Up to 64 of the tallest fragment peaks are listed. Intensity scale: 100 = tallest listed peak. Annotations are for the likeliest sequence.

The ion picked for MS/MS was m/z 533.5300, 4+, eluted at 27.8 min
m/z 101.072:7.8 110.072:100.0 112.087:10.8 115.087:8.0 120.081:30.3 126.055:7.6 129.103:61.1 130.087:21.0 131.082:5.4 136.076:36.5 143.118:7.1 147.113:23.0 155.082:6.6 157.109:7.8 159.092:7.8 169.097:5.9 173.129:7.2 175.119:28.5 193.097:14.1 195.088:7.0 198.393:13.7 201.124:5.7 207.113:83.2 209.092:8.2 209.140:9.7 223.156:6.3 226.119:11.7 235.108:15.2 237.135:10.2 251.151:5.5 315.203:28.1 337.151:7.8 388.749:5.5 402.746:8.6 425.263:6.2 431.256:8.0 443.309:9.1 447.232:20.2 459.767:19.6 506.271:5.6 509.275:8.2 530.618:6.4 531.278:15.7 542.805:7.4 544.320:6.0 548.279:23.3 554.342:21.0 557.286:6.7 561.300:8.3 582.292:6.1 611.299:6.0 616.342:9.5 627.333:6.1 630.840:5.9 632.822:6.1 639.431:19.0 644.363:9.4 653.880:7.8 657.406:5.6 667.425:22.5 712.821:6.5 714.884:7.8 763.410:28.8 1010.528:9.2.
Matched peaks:
y1 147.113
y3 315.203
y5 531.278
y6 644.363
y10 1010.528
y12 2+ 630.840
y14 2+ 714.884
y15 2+ 763.410
y15 3+ 509.275
b2 235.108
y1-H2O 129.103
y1-NH3 130.087
y2-NH3 201.124
y6-NH3 627.333
a2 207.113
internal PA 169.097
internal HI-CO 223.156
internal HI 251.151
Imm-H 110.072
Imm-F 120.081
Interpretation: SFENKPPAHIAASHLSEPAK
Estimated confidence: 90%
Elemental formula: C95H147N27O29
Error: +2.4 ppm
Cleavages seen: 9 of 19
Protein: Tight junction protein 1 (TJP1, Q07157)
Observed mass: 2130.091 Da
Stretches of unproven order: S1-F2, E3-K5, P7-A8, H9-I10, A11-H14, S16-E17, P18-A19

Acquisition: The sample comes from Homo sapiens. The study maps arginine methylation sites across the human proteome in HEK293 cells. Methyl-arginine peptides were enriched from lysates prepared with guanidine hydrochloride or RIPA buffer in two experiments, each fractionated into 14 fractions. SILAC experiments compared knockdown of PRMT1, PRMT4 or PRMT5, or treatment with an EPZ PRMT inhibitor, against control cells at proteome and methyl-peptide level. Recorded for this sample: strain: HEK293; material: cells; fraction: 03. Proteolytic enzyme: trypsin. MS2 fragmentation method: HCD.